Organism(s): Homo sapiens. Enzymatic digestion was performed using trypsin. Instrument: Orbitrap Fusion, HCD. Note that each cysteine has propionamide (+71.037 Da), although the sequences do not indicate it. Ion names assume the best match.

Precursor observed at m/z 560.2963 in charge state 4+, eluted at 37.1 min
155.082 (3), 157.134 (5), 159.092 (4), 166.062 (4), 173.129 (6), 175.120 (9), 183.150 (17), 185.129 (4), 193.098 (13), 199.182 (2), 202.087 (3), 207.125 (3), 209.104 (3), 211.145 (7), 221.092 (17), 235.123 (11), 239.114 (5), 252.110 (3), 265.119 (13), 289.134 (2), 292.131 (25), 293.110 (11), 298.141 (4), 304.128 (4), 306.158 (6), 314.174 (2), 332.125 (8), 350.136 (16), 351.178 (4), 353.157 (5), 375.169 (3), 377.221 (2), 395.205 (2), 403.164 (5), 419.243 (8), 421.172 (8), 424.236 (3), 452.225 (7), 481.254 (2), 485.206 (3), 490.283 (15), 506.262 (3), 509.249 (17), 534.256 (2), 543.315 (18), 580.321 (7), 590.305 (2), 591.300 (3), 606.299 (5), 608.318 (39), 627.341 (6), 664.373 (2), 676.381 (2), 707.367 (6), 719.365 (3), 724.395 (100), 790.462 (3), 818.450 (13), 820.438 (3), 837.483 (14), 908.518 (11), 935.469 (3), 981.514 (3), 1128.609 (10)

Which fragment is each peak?
175.120 = y1 | 306.158 = y2 | 419.243 = y3 | 490.283 = y4 | 627.341 = y5 | 314.174 = y5²⁺ | 724.395 = y6 | 837.483 = y7 | 908.518 = y8 | 1128.609 = y10 | 395.205 = b4 | 509.249 = b5 | 608.318 = b6 | 818.450 = b8 | 981.514 = b9 | 289.134 = y2-NH3 | 707.367 = y6-NH3 | 590.305 = b6-H2O | 481.254 = a5 | 580.321 = a6 | 790.462 = a8 | 157.134 = int AL-CO | 183.150 = int PI-CO | 185.129 = int AL | 193.098 = int GY-CO | 209.104 = int HA | 211.145 = int PI | 221.092 = int GY | 239.114 = int TH | 252.110 = int HN | 292.131 = int GYA | 332.125 = int YEG-H2O | 350.136 = int YEG | 351.178 = int HNV | 353.157 = int THN | 421.172 = int EGYA | 452.225 = int VTHN

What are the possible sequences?
GVTHNVPIYEGYALPHAIMR, probability 0.99

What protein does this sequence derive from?
Actin, alpha skeletal muscle (ACTA1, P68133), residues 160 to 179 (other genes whose proteins hold it: 3).

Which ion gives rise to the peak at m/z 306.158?
The ion y2 accounts for m/z 306.158: the last 2 residues (MR), charge 1+.